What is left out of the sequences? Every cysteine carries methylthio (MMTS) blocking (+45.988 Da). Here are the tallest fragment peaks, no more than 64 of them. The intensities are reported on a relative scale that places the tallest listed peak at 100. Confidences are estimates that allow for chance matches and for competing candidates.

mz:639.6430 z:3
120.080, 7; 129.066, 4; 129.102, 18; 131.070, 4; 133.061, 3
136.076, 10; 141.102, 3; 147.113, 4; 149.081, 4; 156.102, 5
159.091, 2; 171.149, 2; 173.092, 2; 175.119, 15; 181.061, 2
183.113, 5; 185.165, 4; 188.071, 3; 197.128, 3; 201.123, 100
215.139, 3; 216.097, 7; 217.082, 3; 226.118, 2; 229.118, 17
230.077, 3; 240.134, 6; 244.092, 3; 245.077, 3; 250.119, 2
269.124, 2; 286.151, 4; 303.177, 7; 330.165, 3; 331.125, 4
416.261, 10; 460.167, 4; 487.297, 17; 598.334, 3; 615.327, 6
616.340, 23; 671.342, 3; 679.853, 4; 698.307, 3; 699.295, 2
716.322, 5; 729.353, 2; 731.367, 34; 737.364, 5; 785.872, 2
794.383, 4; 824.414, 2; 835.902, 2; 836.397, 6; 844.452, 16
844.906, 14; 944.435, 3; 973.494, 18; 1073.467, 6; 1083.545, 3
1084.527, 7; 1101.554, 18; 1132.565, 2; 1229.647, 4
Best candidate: DITNDEKQELDEALQR (prob. 0.99)
Modified residues: none; Calculated monoisotopic mass: 1915.9123 Da; Precursor mass error: -2.7 ppm; Cleavages seen: 14 of 15; Source protein: phosphoenolpyruvate carboxylase (AXG93_2442s1010, A0A176VE82); Position in protein: 469-484; Stretches of unproven order: D1-I2
Peak annotations: {"a2": 201.12, "y6": 731.37, "y5": 616.34, "y8": 973.49, "y9": 1101.55, "y4": 487.30, "b2": 229.12, "y7": 844.45, "y1": 175.12, "y14++": 844.91, "y3": 416.26, "y9-NH3": 1084.53, "y2": 303.18, "TN internal": 216.10, "b9": 1073.47, "y10++": 615.33, "y14-NH3++": 836.40, "y12++": 737.36, "TNDE internal": 460.17, "y13++": 794.38, "TND internal": 331.13, "y11++": 679.85, "y10": 1229.65, "y2-NH3": 286.15, "DE-CO internal": 217.08, "DE internal": 245.08, "b8": 944.44, "b3": 330.17, "y5-H2O": 598.33, "IT internal": 215.14, "y9-H2O": 1083.55, "y11-NH3++": 671.34, "ND internal": 230.08, "IT-H2O internal": 197.13, "y14-H2O++": 835.90, "y13-NH3++": 785.87}

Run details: Taxonomy: Marchantia polymorpha. Proteins were cut into peptides with trypsin. For these measurements the instrument was Orbitrap Exploris 480 and fragmentation was done by HCD.